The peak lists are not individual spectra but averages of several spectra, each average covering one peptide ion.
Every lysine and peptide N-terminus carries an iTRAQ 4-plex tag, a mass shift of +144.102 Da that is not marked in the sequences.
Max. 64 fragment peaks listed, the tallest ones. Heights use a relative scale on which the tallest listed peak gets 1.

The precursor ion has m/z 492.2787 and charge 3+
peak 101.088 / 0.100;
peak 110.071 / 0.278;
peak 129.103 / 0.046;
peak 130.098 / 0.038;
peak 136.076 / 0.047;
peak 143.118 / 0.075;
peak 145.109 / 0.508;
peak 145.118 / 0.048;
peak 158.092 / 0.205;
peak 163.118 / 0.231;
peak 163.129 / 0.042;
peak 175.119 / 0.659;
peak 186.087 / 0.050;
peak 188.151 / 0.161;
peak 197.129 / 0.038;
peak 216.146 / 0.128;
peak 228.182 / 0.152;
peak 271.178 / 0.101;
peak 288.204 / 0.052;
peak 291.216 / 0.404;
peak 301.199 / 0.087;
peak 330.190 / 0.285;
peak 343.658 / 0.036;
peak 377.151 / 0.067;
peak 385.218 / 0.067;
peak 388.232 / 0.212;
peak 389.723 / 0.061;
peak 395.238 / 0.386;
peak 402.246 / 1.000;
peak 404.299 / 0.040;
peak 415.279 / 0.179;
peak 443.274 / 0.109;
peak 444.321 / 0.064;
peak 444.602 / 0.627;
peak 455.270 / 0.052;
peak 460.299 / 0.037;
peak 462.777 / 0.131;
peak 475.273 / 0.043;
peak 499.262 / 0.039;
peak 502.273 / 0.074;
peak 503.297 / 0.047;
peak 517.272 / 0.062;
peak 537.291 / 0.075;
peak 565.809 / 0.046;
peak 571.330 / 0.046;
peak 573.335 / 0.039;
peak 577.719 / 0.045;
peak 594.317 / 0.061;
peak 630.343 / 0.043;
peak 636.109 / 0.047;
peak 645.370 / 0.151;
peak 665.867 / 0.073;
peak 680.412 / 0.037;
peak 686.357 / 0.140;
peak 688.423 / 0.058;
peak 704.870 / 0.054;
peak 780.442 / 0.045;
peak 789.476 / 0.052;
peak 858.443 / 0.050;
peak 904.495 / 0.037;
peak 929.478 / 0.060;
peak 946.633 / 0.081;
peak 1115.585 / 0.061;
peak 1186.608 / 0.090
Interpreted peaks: 175.119 -> y1 +R; 288.204 -> y2 +I; 402.246 -> y4 +GG; 517.272 -> y5 +D; 789.476 -> y6 +K; 395.238 -> y6++; 904.495 -> y7 +D; 630.343 -> y11++; 216.146 -> b1 +A; 330.190 -> b3 +GG; 443.274 -> b4 +L; 571.330 -> b5 +Q; 686.357 -> b6 +D; 537.291 -> b8++ +KD; 565.809 -> b9++ +G; 594.317 -> b10++ +G; 158.092 -> y1-NH3; 271.178 -> y2-NH3; 385.218 -> y4-NH3; 499.262 -> y5-H2O; 188.151 -> a1; 415.279 -> a4; 388.232 -> internal DK; 502.273 -> internal KDGG; 145.109 -> intact tag
Matches:
1. AGGLQDKDGGIR 99%
Mods: only the fixed ones
Chemical formula: C56[13C]6H107N19[15N]2O20
Share of listed intensity explained: 56%
Cleavages seen: 10 of 11
Species: Arabidopsis thaliana
Order taken from the database: none

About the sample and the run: The specimen is from Arabidopsis thaliana. Acquired with HCD fragmentation.